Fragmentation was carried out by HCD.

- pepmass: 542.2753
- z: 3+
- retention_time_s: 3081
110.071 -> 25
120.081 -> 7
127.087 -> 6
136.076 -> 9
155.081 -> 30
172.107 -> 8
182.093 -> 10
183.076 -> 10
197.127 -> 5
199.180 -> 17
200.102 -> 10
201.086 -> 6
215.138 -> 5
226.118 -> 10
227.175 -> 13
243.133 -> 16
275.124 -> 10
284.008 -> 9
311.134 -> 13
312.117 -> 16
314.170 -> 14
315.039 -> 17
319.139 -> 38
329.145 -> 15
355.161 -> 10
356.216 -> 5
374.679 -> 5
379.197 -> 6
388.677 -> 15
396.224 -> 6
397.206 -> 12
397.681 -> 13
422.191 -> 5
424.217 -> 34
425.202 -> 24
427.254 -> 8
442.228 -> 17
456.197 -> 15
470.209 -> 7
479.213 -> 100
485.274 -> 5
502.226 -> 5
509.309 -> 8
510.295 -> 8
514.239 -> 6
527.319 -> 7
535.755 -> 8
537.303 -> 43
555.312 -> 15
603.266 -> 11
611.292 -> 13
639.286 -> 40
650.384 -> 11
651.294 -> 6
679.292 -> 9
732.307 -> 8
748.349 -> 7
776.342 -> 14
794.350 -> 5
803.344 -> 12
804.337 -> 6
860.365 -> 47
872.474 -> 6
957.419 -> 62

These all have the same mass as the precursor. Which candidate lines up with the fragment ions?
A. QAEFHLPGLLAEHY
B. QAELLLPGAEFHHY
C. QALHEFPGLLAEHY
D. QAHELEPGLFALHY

Which one? B, QAELLLPGAEFHHY.

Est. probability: 0.99
Marked peaks: imm H 110.071, imm F 120.081, internal PG-CO 127.087, imm Y 136.076, internal PG 155.081, a2 172.107, b2-H2O 182.093, b2-NH3 183.076, internal LL-CO 199.180, b2 200.102, internal AE 201.086, internal EL-CO 215.138, internal PGA 226.118, internal LL 227.175, internal EL 243.133, internal HH 275.124, b3-H2O 311.134, b3-NH3 312.117, internal AEL 314.170, y2 319.139, b3 329.145, internal PGAE 355.161, internal ELL 356.216, internal FHH 422.191, b4-H2O 424.217, b4-NH3 425.202, internal AELL 427.254, b4 442.228, y3 456.197, y8-H2O++ 470.209, y8++ 479.213, internal PGAEF 502.226, a5 527.319, y9++ 535.755, b5-H2O 537.303, b5 555.312, y4 603.266, internal PGAEFH 639.286, b6-H2O 650.384, y5 732.307, y6 803.344, y7 860.365, y8 957.419